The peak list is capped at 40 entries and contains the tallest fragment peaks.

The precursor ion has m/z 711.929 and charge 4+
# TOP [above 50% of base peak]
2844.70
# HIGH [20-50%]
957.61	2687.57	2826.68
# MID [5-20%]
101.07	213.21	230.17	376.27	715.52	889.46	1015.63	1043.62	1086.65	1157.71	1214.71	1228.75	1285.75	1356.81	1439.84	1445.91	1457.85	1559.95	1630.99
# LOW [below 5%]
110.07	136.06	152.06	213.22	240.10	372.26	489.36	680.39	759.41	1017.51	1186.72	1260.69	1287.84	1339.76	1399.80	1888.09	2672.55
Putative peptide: (tmt)-K(tmt)GVVDEQANSAALK(tmt)EQLK(tmt)
Confidence in the match: 0.99
Close rivals: n/a
Calculated monoisotopic mass: 2843.6892 Da; Matched intensity: 50%; Source protein: Protein phosphatase 1 regulatory subunit 21 (PPP1R21, Q6ZMI0); Taxon: Homo sapiens; Measured neutral mass: 2843.687 Da; Order not shown by the fragments: K1-V3, V4-D5, S10-A11, A12-Q16
Fragment ions: y1 +K(tmt) 376.27 | y2 +L 489.36 | y7 1287.84 | y9 +SA 1445.91 | y10 +N 1559.95 | y11 +A 1630.99 | y13 +EQ 1888.09 | b3^2 +(tmt)-K(tmt)GV 372.26 | b5 +VD 957.61 | b6 +E 1086.65 | b7 +Q 1214.71 | b8 +A 1285.75 | b9 +N 1399.80 | a3 715.52 | a7 1186.72 | prec 2844.70 | Q immonium 101.07 | tag ion 230.17

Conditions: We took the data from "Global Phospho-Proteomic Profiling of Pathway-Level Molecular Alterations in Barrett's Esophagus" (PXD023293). The sample under study is from Homo sapiens. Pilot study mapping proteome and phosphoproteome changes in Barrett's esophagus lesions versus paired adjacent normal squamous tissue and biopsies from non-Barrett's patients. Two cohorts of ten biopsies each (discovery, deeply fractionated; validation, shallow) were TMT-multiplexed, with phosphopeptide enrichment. Sample conditions: material: esophageal biopsy; multiplexed: Barrett's esophagus, paired adjacent normal and non-Barrett's control biopsies. Digestion: trypsin. Instrument: Q Exactive HF-X. Fragment m/z values are singly charged equivalents where a charge could be assigned, and as recorded otherwise.